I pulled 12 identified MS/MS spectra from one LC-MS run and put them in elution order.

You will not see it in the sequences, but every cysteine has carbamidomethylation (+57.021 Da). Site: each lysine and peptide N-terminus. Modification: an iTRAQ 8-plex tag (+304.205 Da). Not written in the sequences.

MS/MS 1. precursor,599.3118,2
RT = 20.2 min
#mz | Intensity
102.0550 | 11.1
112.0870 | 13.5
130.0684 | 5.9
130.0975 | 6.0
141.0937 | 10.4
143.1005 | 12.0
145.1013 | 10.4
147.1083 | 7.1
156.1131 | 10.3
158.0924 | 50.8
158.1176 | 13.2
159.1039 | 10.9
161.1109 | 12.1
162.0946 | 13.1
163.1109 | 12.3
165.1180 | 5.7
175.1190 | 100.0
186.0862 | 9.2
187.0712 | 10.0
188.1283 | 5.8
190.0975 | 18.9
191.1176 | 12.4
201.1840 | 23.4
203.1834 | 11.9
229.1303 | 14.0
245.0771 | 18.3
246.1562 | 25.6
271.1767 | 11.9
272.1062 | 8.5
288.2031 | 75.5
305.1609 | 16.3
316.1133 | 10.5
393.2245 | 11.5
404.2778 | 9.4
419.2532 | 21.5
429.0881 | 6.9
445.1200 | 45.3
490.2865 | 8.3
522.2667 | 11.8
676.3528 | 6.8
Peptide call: NAADEAFR
Reliability: 0.99
Other candidates: -
Matched peaks: y1 = 175.1190, y3 = 393.2245, y4 = 522.2667, b1 = 419.2532, b2 = 490.2865, b4 = 676.3528, y1-NH3 = 158.0924, y2-NH3 = 305.1609, ADE internal = 316.1133, imm. E = 102.0550, imm. R-NH3 = 112.0870

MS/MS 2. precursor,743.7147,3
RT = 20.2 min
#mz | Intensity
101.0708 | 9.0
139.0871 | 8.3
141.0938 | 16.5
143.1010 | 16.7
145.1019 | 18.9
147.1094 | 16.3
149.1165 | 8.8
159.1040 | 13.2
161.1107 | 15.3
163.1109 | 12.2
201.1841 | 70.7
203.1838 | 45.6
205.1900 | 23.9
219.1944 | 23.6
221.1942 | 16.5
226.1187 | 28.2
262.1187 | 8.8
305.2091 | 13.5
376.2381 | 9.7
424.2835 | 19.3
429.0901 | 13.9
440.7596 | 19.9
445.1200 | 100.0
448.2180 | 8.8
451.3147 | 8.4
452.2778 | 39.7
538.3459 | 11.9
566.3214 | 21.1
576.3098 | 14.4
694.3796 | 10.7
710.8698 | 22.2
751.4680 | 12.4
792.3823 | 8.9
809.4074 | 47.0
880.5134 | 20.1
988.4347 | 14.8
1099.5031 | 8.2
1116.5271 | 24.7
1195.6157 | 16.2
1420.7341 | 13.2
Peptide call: FNQDPQAEDEGRSK
Reliability: 0.99
Other candidates: -
Matched peaks: y1 = 451.3147, y2 = 538.3459, y4 = 751.4680, y4²⁺ = 376.2381, y5 = 880.5134, y5²⁺ = 440.7596, y8 = 1195.6157, y10 = 1420.7341, y10²⁺ = 710.8698, b1 = 452.2778, b2 = 566.3214, b3 = 694.3796, b4 = 809.4074, b4-NH3 = 792.3823, a1 = 424.2835, imm. Q = 101.0708, intact tag = 305.2091

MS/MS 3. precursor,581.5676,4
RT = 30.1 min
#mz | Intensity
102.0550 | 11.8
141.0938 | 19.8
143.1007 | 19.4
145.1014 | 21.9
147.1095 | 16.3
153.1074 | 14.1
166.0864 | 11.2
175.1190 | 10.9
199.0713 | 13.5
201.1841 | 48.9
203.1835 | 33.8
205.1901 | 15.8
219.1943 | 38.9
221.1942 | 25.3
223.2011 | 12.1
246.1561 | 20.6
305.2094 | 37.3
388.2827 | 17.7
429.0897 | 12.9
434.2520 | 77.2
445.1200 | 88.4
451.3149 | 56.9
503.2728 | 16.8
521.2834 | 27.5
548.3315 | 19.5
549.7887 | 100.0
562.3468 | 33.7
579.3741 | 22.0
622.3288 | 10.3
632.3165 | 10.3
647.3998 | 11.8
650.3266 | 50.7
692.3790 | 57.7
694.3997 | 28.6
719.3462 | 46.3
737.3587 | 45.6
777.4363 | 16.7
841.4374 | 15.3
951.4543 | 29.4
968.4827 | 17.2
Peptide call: ESESVDKVM[Oxidation]DQK
Reliability: 0.99
Other candidates: -
Matched peaks: y1 = 451.3149, y2 = 579.3741, y3 = 694.3997, y4 = 841.4374, b1 = 434.2520, b2 = 521.2834, b3 = 650.3266, b4 = 737.3587, b6 = 951.4543, b7²⁺ = 692.3790, y2-NH3 = 562.3468, y4-CH4SO = 777.4363, b2-H2O = 503.2728, b3-H2O = 632.3165, b4-H2O = 719.3462, a3 = 622.3288, DK internal = 548.3315, VDK internal = 647.3998, imm. E = 102.0550, intact tag = 305.2094

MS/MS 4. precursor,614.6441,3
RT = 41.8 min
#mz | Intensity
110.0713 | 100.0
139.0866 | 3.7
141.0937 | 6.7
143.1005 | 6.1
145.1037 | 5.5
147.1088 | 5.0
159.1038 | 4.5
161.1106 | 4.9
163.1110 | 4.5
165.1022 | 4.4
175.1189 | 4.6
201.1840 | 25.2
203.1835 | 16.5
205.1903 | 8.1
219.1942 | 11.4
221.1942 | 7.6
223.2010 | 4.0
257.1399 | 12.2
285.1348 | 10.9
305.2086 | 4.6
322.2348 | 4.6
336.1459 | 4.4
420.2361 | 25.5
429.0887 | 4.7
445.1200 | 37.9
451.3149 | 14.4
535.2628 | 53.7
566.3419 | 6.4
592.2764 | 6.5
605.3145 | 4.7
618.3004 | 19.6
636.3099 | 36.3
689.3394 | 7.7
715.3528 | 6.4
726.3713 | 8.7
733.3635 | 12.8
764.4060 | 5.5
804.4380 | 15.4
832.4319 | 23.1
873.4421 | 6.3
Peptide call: DDTPVHFCDK
Reliability: 0.90
Other candidates: -
Matched peaks: y1 = 451.3149, y2 = 566.3419, y3 = 726.3713, y4 = 873.4421, b1 = 420.2361, b2 = 535.2628, b3 = 636.3099, b4 = 733.3635, b5 = 832.4319, b3-H2O = 618.3004, b4-H2O = 715.3528, a5 = 804.4380, HF-CO internal = 257.1399, HF internal = 285.1348, imm. H = 110.0713, intact tag = 305.2086

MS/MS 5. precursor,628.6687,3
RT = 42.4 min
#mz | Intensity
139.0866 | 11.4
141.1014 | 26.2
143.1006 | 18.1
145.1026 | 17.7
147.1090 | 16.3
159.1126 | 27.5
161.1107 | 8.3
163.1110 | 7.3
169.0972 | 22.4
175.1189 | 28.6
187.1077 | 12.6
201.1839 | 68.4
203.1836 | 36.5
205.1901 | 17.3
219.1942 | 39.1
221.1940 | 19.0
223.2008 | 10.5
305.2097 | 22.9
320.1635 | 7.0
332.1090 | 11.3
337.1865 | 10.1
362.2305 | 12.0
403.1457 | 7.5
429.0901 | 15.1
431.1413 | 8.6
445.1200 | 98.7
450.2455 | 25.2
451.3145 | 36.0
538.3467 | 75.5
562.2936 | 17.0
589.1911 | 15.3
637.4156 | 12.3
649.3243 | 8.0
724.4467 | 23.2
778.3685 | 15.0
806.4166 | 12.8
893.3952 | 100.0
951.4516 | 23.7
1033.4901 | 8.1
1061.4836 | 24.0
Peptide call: PCSEDPAVSVSK
Reliability: 0.99
Other candidates: -
Matched peaks: y1 = 451.3145, y2 = 538.3467, y3 = 637.4156, y4 = 724.4467, b2 = 562.2936, b3 = 649.3243, b4 = 778.3685, b5 = 893.3952, b7 = 1061.4836, a7 = 1033.4901, SED internal = 332.1090, intact tag = 305.2097

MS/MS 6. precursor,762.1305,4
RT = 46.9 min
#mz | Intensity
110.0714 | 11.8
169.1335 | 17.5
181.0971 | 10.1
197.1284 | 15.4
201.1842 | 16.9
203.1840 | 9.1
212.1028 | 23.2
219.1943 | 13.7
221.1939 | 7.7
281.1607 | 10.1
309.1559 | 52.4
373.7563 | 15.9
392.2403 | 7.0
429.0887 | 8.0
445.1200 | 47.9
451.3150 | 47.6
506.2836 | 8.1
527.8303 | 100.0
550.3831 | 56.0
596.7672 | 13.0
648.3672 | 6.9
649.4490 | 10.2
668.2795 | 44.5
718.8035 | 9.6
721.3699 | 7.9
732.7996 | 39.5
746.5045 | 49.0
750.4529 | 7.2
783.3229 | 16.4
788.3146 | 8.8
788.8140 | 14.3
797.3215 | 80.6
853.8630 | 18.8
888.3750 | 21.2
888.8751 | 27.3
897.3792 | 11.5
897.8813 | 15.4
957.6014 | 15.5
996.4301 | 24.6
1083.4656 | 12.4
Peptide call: SNSQCDSHDEEISPTPPNPVVK
Reliability: 0.99
Other candidates: -
Matched peaks: y1 = 451.3150, y2 = 550.3831, y3 = 649.4490, y4 = 746.5045, y4²⁺ = 373.7563, y6 = 957.6014, y7²⁺ = 527.8303, b1 = 392.2403, b2 = 506.2836, b4 = 721.3699, b6 = 996.4301, b7 = 1083.4656, b9²⁺ = 668.2795, b10²⁺ = 732.7996, b11²⁺ = 797.3215, b12²⁺ = 853.8630, b13²⁺ = 897.3792, b11-H2O²⁺ = 788.3146, b11-NH3²⁺ = 788.8140, b13-H2O²⁺ = 888.3750, PV-CO internal = 169.1335, PV internal = 197.1284, PN internal = 212.1028, PPN internal = 309.1559, imm. H = 110.0714, b13-H2O²⁺ iso1 = 888.8751, b13²⁺ iso1 = 897.8813

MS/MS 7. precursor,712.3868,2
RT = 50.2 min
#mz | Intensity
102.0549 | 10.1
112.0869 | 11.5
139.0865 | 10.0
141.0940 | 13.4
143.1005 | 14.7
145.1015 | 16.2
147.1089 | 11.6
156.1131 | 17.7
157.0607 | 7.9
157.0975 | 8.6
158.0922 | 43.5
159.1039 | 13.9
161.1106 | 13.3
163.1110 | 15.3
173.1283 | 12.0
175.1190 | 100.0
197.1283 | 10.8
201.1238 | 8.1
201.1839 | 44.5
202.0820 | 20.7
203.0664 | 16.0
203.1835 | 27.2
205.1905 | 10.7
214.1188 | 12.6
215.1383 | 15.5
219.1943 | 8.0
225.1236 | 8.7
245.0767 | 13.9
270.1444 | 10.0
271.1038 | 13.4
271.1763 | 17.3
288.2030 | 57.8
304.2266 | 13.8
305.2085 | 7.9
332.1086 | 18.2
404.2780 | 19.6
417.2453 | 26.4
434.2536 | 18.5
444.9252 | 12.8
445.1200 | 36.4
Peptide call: VNSSLSDELR
Reliability: 0.90
Other candidates: -
Matched peaks: y1 = 175.1190, y2 = 288.2030, y3 = 417.2453, b1 = 404.2780, y1-NH3 = 158.0922, y2-NH3 = 271.1763, SDE internal = 332.1086, imm. E = 102.0549, imm. R-NH3 = 112.0869, intact tag = 305.2085

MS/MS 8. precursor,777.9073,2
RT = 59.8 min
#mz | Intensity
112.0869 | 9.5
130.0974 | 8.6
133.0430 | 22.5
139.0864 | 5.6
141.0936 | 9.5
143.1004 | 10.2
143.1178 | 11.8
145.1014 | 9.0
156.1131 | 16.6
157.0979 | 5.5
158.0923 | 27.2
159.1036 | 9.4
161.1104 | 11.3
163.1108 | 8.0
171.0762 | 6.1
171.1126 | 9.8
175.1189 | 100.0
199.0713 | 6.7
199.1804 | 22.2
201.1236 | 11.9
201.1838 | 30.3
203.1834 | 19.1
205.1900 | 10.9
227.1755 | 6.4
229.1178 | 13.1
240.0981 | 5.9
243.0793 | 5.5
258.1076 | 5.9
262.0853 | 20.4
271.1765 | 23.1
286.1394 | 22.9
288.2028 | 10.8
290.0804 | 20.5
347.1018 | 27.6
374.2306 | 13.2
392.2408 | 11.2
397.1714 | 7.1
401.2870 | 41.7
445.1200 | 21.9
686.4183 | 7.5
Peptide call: SSTCEGLDLLR
Reliability: 0.99
Other candidates: -
Matched peaks: y1 = 175.1189, y2 = 288.2028, y3 = 401.2870, y6 = 686.4183, b1 = 392.2408, y1-NH3 = 158.0923, y2-NH3 = 271.1765, GLD internal = 286.1394, CEG internal = 347.1018, imm. R-NH3 = 112.0869, imm. C(cam) = 133.0430

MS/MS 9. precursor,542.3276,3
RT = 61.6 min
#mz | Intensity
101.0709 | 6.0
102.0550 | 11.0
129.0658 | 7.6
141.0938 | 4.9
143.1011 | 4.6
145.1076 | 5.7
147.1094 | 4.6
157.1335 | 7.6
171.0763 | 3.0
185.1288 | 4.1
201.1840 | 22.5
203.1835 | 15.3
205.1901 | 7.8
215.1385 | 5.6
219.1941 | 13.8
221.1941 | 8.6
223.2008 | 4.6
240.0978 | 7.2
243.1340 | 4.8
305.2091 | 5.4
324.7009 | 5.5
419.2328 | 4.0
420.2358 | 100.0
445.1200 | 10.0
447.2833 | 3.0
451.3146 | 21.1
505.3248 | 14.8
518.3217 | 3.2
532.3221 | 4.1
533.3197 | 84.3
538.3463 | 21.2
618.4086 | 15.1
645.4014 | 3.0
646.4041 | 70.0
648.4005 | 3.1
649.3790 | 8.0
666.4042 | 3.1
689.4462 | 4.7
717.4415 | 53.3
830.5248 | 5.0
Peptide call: DLLALEQSK
Reliability: 0.99
Other candidates: -
Matched peaks: y1 = 451.3146, y2 = 538.3463, y3 = 666.4042, b1 = 420.2358, b2 = 533.3197, b3 = 646.4041, b4 = 717.4415, b5 = 830.5248, y3-H2O = 648.4005, y3-NH3 = 649.3790, y3-H2O²⁺ = 324.7009, a2 = 505.3248, a3 = 618.4086, a4 = 689.4462, LA-CO internal = 157.1335, LA internal = 185.1288, LE-CO internal = 215.1385, LE internal = 243.1340, imm. Q = 101.0709, imm. E = 102.0550, intact tag = 305.2091

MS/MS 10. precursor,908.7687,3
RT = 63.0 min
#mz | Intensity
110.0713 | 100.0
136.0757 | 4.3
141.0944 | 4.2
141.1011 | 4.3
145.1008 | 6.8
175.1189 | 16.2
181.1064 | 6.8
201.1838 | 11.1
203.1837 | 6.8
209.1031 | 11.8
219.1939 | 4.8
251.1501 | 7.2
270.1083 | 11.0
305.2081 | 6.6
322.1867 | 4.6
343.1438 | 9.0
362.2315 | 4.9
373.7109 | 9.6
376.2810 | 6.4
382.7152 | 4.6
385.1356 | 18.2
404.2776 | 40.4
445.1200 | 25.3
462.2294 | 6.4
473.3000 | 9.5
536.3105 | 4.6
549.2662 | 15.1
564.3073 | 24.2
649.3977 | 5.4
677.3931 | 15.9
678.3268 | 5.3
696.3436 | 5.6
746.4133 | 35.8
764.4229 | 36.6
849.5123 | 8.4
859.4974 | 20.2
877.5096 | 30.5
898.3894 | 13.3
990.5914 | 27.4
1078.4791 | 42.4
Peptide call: VCISILHAPGDDPM[Oxidation]GYESSAER
Reliability: 0.99
Other candidates: -
Matched peaks: y1 = 175.1189, y4 = 462.2294, y5 = 549.2662, y8 = 898.3894, b1 = 404.2776, b2 = 564.3073, b3 = 677.3931, b4 = 764.4229, b5 = 877.5096, b6 = 990.5914, y10-CH4SO = 1078.4791, b4-H2O = 746.4133, b5-H2O = 859.4974, a1 = 376.2810, a2 = 536.3105, a3 = 649.3977, a5 = 849.5123, HA-CO internal = 181.1064, HA internal = 209.1031, LH internal = 251.1501, PGD internal = 270.1083, LHA internal = 322.1867, PGDD internal = 385.1356, imm. H = 110.0713, imm. Y = 136.0757, intact tag = 305.2081

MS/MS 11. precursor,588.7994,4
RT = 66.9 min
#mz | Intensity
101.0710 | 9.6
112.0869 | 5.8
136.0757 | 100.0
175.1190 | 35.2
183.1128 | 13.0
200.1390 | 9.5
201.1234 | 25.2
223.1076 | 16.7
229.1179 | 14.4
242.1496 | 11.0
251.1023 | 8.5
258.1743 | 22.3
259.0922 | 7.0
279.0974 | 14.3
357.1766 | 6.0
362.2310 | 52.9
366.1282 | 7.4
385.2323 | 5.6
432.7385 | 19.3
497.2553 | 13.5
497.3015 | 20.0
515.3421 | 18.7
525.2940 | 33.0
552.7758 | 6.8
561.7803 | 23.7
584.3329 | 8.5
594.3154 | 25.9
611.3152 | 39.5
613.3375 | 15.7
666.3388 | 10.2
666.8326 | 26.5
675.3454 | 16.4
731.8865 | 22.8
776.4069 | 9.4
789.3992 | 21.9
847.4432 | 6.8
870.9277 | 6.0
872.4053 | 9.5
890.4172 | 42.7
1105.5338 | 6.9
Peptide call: GYSYDLQVEEAYDLARR
Reliability: 0.99
Other candidates: -
Matched peaks: y1 = 175.1190, y4 = 515.3421, y4²⁺ = 258.1743, y7²⁺ = 432.7385, y8²⁺ = 497.2553, y9²⁺ = 561.7803, y10²⁺ = 611.3152, y11²⁺ = 675.3454, y12²⁺ = 731.8865, y13²⁺ = 789.3992, y14²⁺ = 870.9277, b1 = 362.2310, b2 = 525.2940, b5 = 890.4172, y3-NH3 = 385.2323, y5-NH3 = 613.3375, y6-NH3 = 776.4069, y7-NH3 = 847.4432, y9-NH3 = 1105.5338, y9-H2O²⁺ = 552.7758, y11-H2O²⁺ = 666.3388, y11-NH3²⁺ = 666.8326, b3-H2O = 594.3154, b5-H2O = 872.4053, a2 = 497.3015, a3 = 584.3329, DL-CO internal = 201.1234, YS-CO internal = 223.1076, DL internal = 229.1179, LQ internal = 242.1496, YS internal = 251.1023, EE internal = 259.0922, YD internal = 279.0974, DLQ internal = 357.1766, SYD internal = 366.1282, imm. Q = 101.0710, imm. R-NH3 = 112.0869, imm. Y = 136.0757

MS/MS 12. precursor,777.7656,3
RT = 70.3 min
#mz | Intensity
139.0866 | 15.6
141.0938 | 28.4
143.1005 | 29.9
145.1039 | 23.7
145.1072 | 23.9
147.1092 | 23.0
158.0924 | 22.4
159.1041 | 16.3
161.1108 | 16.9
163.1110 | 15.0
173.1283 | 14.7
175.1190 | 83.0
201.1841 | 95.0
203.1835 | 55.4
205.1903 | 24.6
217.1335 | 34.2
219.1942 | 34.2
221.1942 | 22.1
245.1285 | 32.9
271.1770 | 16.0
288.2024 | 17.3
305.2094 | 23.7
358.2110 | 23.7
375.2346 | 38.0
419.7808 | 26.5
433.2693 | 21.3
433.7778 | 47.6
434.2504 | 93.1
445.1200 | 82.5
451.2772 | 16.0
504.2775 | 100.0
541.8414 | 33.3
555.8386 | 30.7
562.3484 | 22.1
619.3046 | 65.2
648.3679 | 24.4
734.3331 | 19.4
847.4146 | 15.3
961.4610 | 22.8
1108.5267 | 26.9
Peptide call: EKPFLFNLDDESIR
Reliability: 0.99
Other candidates: -
Matched peaks: y1 = 175.1190, y2 = 288.2024, y3 = 375.2346, y4 = 504.2775, y5 = 619.3046, y6 = 734.3331, y7 = 847.4146, y8 = 961.4610, y9 = 1108.5267, b1 = 434.2504, b2²⁺ = 433.7778, b4²⁺ = 555.8386, y1-NH3 = 158.0924, y2-NH3 = 271.1770, y3-NH3 = 358.2110, PF-CO internal = 217.1335, PF internal = 245.1285, intact tag = 305.2094

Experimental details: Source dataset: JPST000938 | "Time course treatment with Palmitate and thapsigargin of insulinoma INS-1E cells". The material is from Rattus rattus. Conditions of this sample: material: INS-1E insulinoma cells; strain: INS-1E. Peptides were generated by digestion with trypsin. Mass spectrometer: LTQ Orbitrap Velos. Fragmentation method: HCD.